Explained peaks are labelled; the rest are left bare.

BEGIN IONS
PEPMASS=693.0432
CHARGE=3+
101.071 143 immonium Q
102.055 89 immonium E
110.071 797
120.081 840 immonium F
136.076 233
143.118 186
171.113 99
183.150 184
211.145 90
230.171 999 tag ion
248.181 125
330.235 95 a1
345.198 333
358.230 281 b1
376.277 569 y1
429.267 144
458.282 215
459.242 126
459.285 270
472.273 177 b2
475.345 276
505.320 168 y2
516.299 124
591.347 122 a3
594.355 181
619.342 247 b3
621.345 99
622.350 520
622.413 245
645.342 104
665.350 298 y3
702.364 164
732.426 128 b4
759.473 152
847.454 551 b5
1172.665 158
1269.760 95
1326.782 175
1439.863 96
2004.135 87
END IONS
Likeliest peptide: [+229.1629]-QNFIDPLQNLC[+57.0215]EK[+229.1629] [0.99]
PTMs: a TMT 6/10/11-plex tag on the N-terminus, carbamidomethylation on C11 and a TMT 6/10/11-plex tag on K13
Formula: C86[13C]8H151N21[15N]2O27S
Protein: Endophilin-A2 (SH3GL1, Q99961)
Residues: 137-149
Precursor neutral mass: 2076.108 Da
Order not fixed by the main ion series: P6-L10

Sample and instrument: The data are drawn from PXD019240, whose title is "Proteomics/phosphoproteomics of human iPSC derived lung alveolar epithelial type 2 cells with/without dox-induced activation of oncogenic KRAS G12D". Organism: Homo sapiens. Sample conditions: strain: iPSC line with NKX2-1 GFP and SFTPC tdTomato reporters; material: iPSC-derived alveolar epithelial type 2 cells; genotype: doxycycline-inducible KRAS G12D in AAVS1; extract: whole proteome; tmt mix: doxycycline vs vehicle. The digest was prepared with trypsin. Instrument = Q Exactive HF-X. Charge deconvolution was applied to those fragments whose charge was readable.